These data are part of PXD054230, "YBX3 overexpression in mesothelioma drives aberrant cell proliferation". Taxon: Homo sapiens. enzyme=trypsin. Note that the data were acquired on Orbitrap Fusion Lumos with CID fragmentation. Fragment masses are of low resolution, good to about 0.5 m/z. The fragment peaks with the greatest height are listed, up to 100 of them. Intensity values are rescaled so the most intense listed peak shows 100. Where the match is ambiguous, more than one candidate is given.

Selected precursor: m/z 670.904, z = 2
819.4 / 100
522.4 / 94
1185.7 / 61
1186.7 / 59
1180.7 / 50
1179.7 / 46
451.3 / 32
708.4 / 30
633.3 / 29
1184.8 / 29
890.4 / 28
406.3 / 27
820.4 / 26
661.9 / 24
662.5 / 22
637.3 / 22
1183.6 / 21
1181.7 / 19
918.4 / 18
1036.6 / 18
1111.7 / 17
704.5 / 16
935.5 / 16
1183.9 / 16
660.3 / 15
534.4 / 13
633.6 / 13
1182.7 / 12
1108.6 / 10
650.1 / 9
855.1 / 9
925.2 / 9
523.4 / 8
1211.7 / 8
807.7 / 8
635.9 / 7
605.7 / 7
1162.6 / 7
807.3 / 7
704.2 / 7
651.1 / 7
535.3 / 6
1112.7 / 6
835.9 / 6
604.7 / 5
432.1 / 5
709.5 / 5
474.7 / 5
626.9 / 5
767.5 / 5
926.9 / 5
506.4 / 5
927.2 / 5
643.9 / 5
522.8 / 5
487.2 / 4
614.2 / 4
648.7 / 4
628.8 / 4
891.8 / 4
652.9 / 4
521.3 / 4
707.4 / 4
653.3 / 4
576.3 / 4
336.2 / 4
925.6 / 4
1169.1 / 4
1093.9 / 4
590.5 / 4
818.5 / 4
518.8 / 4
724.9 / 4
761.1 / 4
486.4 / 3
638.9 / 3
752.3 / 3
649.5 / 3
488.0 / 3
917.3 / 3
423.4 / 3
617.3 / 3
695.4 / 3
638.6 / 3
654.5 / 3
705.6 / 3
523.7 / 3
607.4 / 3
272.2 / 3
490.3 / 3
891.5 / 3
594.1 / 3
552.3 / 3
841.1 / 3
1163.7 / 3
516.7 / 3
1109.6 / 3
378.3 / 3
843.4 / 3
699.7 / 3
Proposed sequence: [+304.2071]-TQVADAK[+304.2071] - 99%
Molecular formula: C46[13C]14H103N11[15N]4O18
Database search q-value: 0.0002
Species: Homo sapiens
Precursor neutral mass: 1339.793 Da
Residues the ladder does not order: none
Annotation: b5 819.4, y2 522.4, y1 451.3, y4 708.4, b3 633.3, b6 890.4, b1 406.3, b5 iso1 820.4, parent-H2O++ 661.9, y3 637.3, y6-NH3 918.4, b4 704.5, y6 935.5, b2 534.4, y4 iso1 709.5, a2 506.4, b4 iso1 705.6, b6 iso1 891.5, a1 378.3